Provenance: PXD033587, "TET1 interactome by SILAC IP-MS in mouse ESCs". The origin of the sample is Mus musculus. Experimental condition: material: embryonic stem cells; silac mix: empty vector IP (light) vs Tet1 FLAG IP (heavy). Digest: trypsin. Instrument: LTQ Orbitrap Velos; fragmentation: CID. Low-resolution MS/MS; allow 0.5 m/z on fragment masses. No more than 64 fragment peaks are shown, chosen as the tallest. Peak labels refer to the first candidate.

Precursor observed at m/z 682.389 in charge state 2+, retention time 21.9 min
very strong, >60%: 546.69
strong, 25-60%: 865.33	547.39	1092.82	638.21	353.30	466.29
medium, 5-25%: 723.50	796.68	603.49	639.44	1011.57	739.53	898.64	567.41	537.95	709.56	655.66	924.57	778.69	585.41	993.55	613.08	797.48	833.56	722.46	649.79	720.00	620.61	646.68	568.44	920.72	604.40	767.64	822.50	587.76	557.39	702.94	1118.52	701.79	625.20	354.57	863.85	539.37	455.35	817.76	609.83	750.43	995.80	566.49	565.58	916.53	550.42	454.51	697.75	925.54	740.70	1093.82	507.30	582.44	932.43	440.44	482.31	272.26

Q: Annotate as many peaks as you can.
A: 353.30 = y(3) +PAR(+10), 466.29 = y(4) +L, 567.41 = y(5) +T, 638.21 = y(6) +A, 709.56 = y(7) +A, 796.68 = y(8) +S, 924.57 = y(9) +Q, 995.80 = y(10) +A, 1092.82 = y(11) +P, 546.69 = y(11)²⁺, 603.49 = y(12)²⁺ +L, 272.26 = b(3) +SAL, 440.44 = b(5) +PA, 898.64 = b(10), 1011.57 = b(11) +L, 993.55 = b(11)-H2O, 925.54 = y(9) 13C, 1093.82 = y(11) 13C

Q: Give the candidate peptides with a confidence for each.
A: SALPAQSAATLPAR(+10)
Confidence: 0.99

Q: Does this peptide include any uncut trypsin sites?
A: It has none.

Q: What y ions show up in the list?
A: y3, y4, y5, y6, y7, y8, y9, y10, y11 and y12.

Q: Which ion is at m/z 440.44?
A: The identity of the m/z 440.44 peak is b(5): the first 5 residues (SALPA), charge 1+.

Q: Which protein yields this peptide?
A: Spectrin beta chain, non-erythrocytic 1 (Sptbn1, Q62261), residues 2177 to 2190.